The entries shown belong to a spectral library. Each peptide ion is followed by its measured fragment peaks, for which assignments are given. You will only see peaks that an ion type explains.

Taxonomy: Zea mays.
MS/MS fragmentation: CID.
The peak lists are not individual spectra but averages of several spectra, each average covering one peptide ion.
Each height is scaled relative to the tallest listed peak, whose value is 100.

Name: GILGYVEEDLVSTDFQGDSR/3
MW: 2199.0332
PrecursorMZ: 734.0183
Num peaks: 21
262.147 13 y2
341.211 9 b4
434.193 37 y4
473.181 8 internal-VEED
476.279 12 a5
504.274 13 b5
506.710 14 y9^2
562.249 48 y5
575.346 10 a6
603.342 17 b6
709.316 59 y6
732.384 12 b7
824.342 57 y7
925.389 43 y8
976.441 41 b9
994.416 10 y9-H2O
1012.420 100 y9
1015.446 10 y18^2
1089.530 34 b10
1111.487 18 y10
1188.601 11 b11
Est. probability: 0.99

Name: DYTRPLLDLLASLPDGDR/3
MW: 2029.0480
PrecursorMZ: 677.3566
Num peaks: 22
347.161 8 y3
462.186 6 y4
487.741 7 b8^2
544.286 22 b9^2
559.238 100 y5
600.825 15 b10^2
601.330 16 b10^2 iso1
636.342 14 b11^2
670.857 9 b12-H2O^2
671.349 8 p-H2O^3
672.322 20 y6
679.860 8 b12^2
746.370 6 b6
759.354 62 y7
812.380 6 y8-H2O
830.390 64 y8
859.457 7 b7
943.472 12 y9
974.480 40 b8
1087.565 42 b9
1200.650 7 b10
1340.712 7 b12-H2O
Est. probability: 0.99